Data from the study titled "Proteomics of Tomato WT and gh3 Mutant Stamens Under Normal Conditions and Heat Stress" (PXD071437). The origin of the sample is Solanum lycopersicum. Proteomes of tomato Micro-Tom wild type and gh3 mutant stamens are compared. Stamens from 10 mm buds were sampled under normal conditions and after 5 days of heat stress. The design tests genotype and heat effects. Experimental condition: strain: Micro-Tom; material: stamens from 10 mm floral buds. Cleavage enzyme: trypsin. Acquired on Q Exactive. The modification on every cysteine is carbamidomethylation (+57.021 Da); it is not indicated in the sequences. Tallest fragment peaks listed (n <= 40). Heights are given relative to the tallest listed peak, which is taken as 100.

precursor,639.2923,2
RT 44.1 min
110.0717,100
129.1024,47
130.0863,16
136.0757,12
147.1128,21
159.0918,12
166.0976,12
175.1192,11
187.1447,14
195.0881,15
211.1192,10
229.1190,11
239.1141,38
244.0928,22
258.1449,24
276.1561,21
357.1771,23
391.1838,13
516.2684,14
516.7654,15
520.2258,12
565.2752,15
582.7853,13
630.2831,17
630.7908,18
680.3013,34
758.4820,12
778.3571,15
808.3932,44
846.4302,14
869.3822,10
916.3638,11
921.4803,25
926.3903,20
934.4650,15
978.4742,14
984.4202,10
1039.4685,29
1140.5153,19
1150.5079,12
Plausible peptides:
- HTIGYWEDEK (99%)
Modified residues: none | Theoretical neutral mass: 1276.5724 Da | Matched intensity: 54% | Cleavages seen: 7 of 9 | Protein: Succinate dehydrogenase [ubiquinone] flavoprotein subunit, mitochondrial (LOC101256641, A0A3Q7F7G5) | Protein positions: 593-602 | Observed mass: 1276.570 Da | Order not shown by the fragments: G4-W6
Peaks accounted for:
* 147.1128 = y1
* 276.1561 = y2
* 391.1838 = y3
* 520.2258 = y4
* 926.3903 = y7
* 1039.4685 = y8
* 1140.5153 = y9
* 239.1141 = b2
* 129.1024 = y1-H2O
* 130.0863 = y1-NH3
* 258.1449 = y2-H2O
* 984.4202 = b8-H2O
* 211.1192 = a2
* 630.2831 = prec-H2O^2
* 110.0717 = imm H
* 136.0757 = imm Y
* 159.0918 = imm W
* 630.7908 = prec-H2O^2 M+1